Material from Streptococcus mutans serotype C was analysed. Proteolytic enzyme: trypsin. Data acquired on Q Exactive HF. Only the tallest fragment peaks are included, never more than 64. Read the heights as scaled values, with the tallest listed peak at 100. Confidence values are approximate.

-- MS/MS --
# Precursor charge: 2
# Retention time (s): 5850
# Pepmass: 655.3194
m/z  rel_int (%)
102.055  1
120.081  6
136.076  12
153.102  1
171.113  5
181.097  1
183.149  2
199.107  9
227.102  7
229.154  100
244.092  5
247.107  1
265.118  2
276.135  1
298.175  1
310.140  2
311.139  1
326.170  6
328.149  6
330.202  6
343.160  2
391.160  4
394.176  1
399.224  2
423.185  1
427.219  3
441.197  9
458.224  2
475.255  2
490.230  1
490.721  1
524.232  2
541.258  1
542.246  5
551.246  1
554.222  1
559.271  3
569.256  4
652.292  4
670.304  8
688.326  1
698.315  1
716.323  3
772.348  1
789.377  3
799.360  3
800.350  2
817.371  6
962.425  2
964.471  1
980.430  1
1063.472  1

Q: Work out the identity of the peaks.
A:
102.055  Imm-E
120.081  Imm-F
136.076  Imm-Y
171.113  a2
181.097  b2-H2O
199.107  b2
227.102  internal-PE
229.154  y2
244.092  internal-DQ
247.107  internal-YT-H2O
265.118  internal-YT
276.135  internal-QF
310.140  b3-H2O
311.139  internal-FY
326.170  internal-PEV
328.149  b3
330.202  y3
343.160  internal-VDQ
391.160  internal-DQF
399.224  a4
427.219  b4
441.197  internal-PEVD
475.255  y4-H2O
490.230  internal-VDQF
524.232  b5-H2O
542.246  b5
554.222  internal-DQFY
569.256  internal-PEVDQ
652.292  b6-H2O
670.304  b6
716.323  internal-PEVDQF
789.377  a7
799.360  b7-H2O
800.350  b7-NH3
817.371  b7
962.425  b8-H2O
964.471  y8-H2O
980.430  b8
1063.472  b9-H2O

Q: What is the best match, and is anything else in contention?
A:
1) TPEVDQFYTPL (confident)

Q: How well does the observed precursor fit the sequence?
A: The calculated m/z is 655.3192, so the error is +0.4 ppm.